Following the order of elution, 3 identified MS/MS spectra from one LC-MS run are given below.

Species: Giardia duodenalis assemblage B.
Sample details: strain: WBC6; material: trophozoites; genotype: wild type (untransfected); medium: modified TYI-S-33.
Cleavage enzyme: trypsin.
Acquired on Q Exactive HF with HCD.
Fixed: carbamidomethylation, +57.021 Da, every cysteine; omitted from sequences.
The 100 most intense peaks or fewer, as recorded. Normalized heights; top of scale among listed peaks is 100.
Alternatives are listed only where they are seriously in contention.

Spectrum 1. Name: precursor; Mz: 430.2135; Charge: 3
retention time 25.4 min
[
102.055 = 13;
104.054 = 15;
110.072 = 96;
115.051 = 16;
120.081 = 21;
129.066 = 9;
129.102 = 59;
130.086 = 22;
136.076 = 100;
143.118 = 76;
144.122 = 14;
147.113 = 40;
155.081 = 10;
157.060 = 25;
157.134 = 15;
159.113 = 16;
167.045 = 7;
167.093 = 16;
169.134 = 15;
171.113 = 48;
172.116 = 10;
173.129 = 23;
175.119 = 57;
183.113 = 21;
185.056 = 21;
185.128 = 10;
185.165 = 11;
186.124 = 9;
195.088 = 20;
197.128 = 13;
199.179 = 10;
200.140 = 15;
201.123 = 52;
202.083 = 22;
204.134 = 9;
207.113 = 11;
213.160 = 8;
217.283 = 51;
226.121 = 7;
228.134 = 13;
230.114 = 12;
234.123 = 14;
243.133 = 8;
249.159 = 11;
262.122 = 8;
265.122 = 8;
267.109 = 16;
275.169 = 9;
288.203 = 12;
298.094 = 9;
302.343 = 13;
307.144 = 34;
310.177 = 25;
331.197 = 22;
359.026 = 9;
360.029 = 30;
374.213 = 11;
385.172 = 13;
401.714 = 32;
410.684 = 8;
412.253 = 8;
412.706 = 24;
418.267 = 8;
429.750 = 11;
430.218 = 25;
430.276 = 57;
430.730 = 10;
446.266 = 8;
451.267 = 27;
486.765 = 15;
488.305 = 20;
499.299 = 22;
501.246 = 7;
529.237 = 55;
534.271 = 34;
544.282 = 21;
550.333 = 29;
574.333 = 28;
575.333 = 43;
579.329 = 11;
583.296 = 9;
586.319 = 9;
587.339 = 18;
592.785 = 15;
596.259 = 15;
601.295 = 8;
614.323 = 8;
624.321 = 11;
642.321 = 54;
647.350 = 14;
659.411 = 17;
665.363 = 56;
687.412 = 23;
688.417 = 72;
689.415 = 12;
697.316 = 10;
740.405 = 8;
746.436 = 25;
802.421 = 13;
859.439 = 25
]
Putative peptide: SNDLGHDVYLR, probability 0.99
Source protein: Lysine--tRNA ligase (QR46_4670, A0A132NMQ3)
Annotation: {"175.119": "y1", "288.203": "y2", "451.267": "y3", "550.333": "y4", "665.363": "y5", "802.421": "y6", "401.714": "y6++", "859.439": "y7", "486.765": "y8++", "544.282": "y9++", "202.083": "b2", "647.350": "y5-H2O", "592.785": "y10-NH3++", "185.056": "b2-NH3", "410.684": "b8-H2O++", "430.218": "precursor+++", "110.072": "imm H", "136.076": "imm Y"}

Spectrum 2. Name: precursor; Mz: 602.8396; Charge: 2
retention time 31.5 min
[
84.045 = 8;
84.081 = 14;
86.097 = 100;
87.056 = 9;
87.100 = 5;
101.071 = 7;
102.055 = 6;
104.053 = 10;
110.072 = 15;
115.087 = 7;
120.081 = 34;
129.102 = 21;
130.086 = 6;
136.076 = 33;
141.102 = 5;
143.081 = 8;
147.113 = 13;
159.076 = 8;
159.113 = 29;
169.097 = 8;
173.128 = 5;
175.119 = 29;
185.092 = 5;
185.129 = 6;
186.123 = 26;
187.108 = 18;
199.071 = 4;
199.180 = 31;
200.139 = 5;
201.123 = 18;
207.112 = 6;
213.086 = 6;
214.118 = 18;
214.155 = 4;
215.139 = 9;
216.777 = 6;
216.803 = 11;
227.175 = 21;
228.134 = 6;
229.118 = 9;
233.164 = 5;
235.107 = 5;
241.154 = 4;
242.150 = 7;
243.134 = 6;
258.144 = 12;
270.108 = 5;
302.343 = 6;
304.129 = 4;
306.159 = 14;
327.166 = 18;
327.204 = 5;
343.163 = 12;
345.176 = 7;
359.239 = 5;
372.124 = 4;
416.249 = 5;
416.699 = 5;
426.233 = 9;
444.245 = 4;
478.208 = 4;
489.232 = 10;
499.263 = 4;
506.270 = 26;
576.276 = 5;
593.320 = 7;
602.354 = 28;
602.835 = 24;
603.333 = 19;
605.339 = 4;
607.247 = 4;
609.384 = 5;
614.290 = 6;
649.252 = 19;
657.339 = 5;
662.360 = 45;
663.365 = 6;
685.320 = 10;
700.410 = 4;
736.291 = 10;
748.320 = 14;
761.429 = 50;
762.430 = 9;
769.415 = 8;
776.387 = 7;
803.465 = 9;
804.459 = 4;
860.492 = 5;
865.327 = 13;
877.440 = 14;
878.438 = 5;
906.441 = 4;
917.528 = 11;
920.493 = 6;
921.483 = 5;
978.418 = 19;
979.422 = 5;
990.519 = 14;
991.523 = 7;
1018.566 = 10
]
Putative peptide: SVTGVVGVPAYR, probability 0.99
Annotation: {"175.119": "y1", "506.270": "y4", "605.339": "y5", "662.360": "y6", "761.429": "y7", "860.492": "y8", "1018.566": "y10", "187.108": "b2", "345.176": "b4", "444.245": "b5", "169.097": "b2-H2O", "327.166": "b4-H2O", "426.233": "b5-H2O", "159.113": "a2", "416.249": "a5", "602.835": "precursor++", "258.144": "int(VTG)", "136.076": "imm Y", "603.333": "precursor++ isotope", "663.365": "y6 isotope", "762.430": "y7 isotope"}

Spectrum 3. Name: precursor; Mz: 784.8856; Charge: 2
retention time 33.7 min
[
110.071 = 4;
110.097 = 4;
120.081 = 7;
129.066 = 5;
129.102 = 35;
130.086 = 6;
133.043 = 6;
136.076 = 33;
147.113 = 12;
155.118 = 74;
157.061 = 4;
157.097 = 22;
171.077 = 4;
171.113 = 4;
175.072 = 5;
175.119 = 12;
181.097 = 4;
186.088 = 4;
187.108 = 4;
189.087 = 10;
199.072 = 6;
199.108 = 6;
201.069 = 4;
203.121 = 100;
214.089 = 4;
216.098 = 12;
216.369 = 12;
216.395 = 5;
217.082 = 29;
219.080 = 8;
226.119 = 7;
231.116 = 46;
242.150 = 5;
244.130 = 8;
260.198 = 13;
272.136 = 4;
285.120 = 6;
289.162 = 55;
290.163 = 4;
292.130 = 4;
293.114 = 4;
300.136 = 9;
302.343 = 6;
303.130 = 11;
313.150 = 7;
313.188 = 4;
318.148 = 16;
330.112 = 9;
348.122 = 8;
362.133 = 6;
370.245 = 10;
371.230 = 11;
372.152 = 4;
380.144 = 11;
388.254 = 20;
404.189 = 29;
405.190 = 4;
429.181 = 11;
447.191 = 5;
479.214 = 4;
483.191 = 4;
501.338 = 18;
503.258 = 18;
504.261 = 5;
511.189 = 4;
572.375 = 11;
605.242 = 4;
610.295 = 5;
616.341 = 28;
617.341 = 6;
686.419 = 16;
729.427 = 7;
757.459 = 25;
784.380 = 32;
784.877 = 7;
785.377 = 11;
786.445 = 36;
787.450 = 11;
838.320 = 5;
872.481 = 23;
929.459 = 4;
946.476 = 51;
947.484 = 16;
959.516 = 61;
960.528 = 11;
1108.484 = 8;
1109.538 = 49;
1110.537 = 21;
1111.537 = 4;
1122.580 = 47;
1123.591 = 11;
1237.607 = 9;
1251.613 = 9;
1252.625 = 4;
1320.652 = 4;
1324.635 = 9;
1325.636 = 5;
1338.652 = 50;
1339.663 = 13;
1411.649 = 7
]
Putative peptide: VMSEYSDANALQLK, probability 0.99
Source protein: Spindle pole protein/ putative/ BRO1-like domain (QR46_4661, A0A132NMR9)
Annotation: {"147.113": "y1", "260.198": "y2", "388.254": "y3", "501.338": "y4", "572.375": "y5", "686.419": "y6", "757.459": "y7", "872.481": "y8", "959.516": "y9", "1122.580": "y10", "1251.613": "y11", "1338.652": "y12", "231.116": "b2", "318.148": "b3", "447.191": "b4", "129.102": "y1-H2O", "130.086": "y1-NH3", "370.245": "y3-H2O", "371.230": "y3-NH3", "1320.652": "y12-H2O", "300.136": "b3-H2O", "429.181": "b4-H2O", "203.121": "a2", "186.088": "int(AN)", "189.087": "int(SE-CO)", "199.072": "int(SE-H2O)", "201.069": "int(MS-H2O)", "217.082": "int(SE)", "219.080": "int(MS)", "242.150": "int(LQ)", "293.114": "int(EY)", "313.188": "int(ALQ)", "330.112": "int(MSE-H2O)", "348.122": "int(MSE)", "362.133": "int(SEY-H2O)", "372.152": "int(DANA)", "380.144": "int(SEY)", "511.189": "int(MSEY)", "136.076": "imm Y", "960.528": "y9 isotope", "1123.591": "y10 isotope", "1252.625": "y11 isotope", "1339.663": "y12 isotope"}
Probable second peptide in the scan: GVSSQYCGLLVDNR, charge 2, m/z 784.38; its peaks: b2 157.097, y1 175.119, b3 244.130, y2 289.162, y3 404.189, y4 503.258, y5 616.341, y6 729.427, y7 786.445, y8 946.476, y9 1109.538, y11 1324.635